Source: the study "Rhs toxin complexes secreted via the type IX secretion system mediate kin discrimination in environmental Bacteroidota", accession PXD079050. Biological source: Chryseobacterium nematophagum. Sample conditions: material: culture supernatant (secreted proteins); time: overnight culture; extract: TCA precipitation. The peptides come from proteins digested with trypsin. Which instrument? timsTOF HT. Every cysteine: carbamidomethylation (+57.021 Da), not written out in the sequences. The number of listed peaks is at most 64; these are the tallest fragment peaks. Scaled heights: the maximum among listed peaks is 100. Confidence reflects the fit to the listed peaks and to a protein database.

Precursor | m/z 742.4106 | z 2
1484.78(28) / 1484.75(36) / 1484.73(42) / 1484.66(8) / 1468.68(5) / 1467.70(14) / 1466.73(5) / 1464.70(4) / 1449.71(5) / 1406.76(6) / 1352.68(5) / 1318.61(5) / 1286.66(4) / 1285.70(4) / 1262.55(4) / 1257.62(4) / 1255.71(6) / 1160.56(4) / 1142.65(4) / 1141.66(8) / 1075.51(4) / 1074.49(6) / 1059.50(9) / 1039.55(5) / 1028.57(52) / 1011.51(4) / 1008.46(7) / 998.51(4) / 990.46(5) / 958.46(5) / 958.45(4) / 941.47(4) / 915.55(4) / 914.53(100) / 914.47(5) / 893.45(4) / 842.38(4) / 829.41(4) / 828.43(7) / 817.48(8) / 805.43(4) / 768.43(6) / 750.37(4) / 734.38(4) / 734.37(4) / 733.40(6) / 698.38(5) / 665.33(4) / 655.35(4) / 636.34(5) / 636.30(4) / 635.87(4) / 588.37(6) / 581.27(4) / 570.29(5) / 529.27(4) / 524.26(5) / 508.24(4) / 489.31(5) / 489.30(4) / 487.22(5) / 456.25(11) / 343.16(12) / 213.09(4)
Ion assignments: {"y4": 489.30, "y5": 588.37, "y7": 817.48, "y8": 914.53, "y9": 1028.57, "y10": 1141.66, "y11": 1255.71, "b3": 343.16, "b4": 456.25, "b5": 570.29, "parent-H2O²⁺": 733.40, "int(PTQVTQ)": 655.35}
Best candidate: DLNLNPTQVTQIK
Confidence: 0.99
Close rivals: none
Mods: none
Calculated mass: 1482.8042 Da
Precursor error: +1.6 ppm
Share of listed intensity explained: 39%
Cleavages seen: 7 of 12
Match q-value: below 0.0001
Precursor neutral mass: 1482.807 Da
Residues whose order the peaks leave open: D1-L2, T7-Q8, T10-K13